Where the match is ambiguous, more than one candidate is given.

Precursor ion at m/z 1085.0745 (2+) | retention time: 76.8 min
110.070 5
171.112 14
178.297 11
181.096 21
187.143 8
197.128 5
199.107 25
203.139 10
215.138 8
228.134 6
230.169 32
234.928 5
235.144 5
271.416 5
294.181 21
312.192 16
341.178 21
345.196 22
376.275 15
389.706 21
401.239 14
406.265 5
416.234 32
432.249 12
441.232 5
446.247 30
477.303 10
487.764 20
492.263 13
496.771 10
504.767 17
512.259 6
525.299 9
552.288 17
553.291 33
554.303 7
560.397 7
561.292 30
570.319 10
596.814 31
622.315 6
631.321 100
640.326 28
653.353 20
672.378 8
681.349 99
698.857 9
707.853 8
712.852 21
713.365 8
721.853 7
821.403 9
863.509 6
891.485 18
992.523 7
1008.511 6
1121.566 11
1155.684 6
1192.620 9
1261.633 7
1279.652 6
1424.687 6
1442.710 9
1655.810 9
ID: [+229.1629]-ADHQPLTEASYVNLPTIA, 99%
PTMs: a TMT 6/10/11-plex tag on the N-terminus
Chemical formula: C94[13C]4H154N23[15N]O31
Intensity explained: 64%
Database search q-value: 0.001
Neutral mass: 2168.134 Da
Peak labels: imm(H) at 110.070; PT-CO internal at 171.112; PT-H2O internal at 181.096; LT-CO internal at 187.143; LT-H2O internal at 197.128; PT internal at 199.107; y2 at 203.139; LT internal at 215.138; NL internal at 228.134; tag ion at 230.169; PLT-H2O internal at 294.181; PLT internal at 312.192; y4 at 401.239; b2 at 416.234; PLTE internal at 441.232; a3 at 525.299; b3 at 553.291; b9++ at 596.814; b10-H2O++ at 631.321; b10++ at 640.326; a4 at 653.353; b4 at 681.349; b11-H2O++ at 712.852; b11++ at 721.853; b6 at 891.485; b7 at 992.523; b8 at 1121.566; b9 at 1192.620; b10-H2O at 1261.633; b10 at 1279.652; b11-H2O at 1424.687; b11 at 1442.710; b13 at 1655.810

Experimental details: Species in the dataset: Homo sapiens and Mus musculus. Conditions of this sample: method: TMT isobaric labelling, high pH reversed-phase fractionation, nanoLC-MS/MS DDA; fraction: fraction 10. Proteins were proteolysed with trypsin. Fragment ions were generated by HCD.